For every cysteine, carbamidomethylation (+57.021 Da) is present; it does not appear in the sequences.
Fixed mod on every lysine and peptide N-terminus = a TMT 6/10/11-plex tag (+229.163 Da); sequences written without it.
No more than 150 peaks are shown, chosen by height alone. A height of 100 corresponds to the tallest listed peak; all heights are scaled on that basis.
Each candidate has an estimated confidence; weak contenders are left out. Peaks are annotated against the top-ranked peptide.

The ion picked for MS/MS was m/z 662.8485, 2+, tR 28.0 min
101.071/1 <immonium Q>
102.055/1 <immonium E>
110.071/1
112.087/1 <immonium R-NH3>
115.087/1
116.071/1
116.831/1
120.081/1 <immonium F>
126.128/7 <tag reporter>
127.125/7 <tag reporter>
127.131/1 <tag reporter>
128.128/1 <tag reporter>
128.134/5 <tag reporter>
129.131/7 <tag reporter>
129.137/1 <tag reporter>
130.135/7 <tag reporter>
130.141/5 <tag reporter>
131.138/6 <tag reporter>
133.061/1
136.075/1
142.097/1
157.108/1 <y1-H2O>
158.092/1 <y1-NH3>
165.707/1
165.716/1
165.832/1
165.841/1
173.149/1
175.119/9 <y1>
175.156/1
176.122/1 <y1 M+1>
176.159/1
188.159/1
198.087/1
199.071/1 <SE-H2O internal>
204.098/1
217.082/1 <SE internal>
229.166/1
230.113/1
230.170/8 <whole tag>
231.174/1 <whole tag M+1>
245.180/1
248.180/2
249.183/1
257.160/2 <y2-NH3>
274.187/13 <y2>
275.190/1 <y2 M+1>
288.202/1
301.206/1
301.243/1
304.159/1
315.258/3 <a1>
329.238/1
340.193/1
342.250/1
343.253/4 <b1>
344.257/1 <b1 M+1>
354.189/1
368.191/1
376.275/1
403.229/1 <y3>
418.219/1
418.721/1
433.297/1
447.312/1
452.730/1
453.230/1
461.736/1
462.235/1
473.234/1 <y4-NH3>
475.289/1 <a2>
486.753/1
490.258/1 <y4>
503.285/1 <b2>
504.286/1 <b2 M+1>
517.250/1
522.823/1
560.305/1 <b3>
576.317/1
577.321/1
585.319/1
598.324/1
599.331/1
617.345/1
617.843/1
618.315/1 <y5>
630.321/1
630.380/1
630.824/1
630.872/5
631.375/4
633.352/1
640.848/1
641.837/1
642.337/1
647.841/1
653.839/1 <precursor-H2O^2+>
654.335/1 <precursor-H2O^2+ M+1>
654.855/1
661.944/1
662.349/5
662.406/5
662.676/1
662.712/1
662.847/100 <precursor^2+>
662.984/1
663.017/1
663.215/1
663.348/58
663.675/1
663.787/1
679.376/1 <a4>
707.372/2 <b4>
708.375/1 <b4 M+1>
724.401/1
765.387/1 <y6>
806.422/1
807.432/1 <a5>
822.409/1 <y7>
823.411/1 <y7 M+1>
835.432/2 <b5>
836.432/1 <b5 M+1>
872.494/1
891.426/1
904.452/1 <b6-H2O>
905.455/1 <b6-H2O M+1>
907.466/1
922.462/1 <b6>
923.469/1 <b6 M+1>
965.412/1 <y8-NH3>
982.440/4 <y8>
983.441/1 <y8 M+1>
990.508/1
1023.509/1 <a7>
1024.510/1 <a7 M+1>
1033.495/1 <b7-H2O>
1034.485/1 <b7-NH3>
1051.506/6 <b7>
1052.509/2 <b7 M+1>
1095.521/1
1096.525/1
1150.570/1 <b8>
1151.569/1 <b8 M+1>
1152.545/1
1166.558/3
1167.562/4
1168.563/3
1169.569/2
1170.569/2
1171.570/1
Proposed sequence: ICGFQSEVR [99%]
Modifications: only the fixed ones | Theoretical neutral mass: 1323.6808 Da | Mass error: +1.2 ppm | Cleavages seen: 8 of 8 | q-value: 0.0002 | Stretches of unproven order: none

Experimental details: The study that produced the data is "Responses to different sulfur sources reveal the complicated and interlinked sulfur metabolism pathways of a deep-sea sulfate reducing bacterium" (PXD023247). The analysed material came from Oceanidesulfovibrio marinus. Experimental condition: run type: fraction series; strain: CS1; material: cells. enzyme=trypsin. Setup: Q Exactive Plus, HCD.